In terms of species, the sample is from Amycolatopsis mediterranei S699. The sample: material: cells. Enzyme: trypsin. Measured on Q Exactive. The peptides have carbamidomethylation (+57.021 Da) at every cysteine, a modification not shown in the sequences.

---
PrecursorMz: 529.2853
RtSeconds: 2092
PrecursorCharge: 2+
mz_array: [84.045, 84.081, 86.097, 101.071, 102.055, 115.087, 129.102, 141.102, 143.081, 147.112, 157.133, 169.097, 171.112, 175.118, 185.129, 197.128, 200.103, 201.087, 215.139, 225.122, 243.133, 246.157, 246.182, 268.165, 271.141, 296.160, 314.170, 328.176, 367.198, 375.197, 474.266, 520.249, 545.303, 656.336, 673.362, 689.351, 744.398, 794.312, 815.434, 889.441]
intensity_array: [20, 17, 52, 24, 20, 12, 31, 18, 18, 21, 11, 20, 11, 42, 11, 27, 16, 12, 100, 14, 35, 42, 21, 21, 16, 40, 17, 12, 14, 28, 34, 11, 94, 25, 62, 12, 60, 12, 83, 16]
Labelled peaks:
a2+	215.139
y5+	545.303
y8+	815.434
y6+	673.362
y7+	744.398
L/I immonium	86.097
y2+	246.157
y1+	175.118
b3-H2O+	296.160
b2+	243.133
y4+	474.266
y3+	375.197
y6-NH3+	656.336
Q immonium	101.071
E-H2O immonium	84.045
a1+	102.055
int. AA	143.081
b3+	314.170
int. AAQ	271.141
int. AQ	200.103
b2-H2O+	225.122
b4-H2O+	367.198
int. AA-CO	115.087
int. EA	201.087
y6-H2O++	328.176
int. AV	171.112
int. LA	185.129
int. LA-CO	157.133
Best candidate: ELAAQAVEAR - 99%
PTMs: none
Chemical formula: C44H76N14O16
Matched intensity: 80%
Source protein: Periplasmic divalent cation tolerance protein (RAM_26325, A0A9R0NZZ0)
Protein positions: 20-29
Protein's organism: Amycolatopsis mediterranei
Precursor neutral mass: 1056.556 Da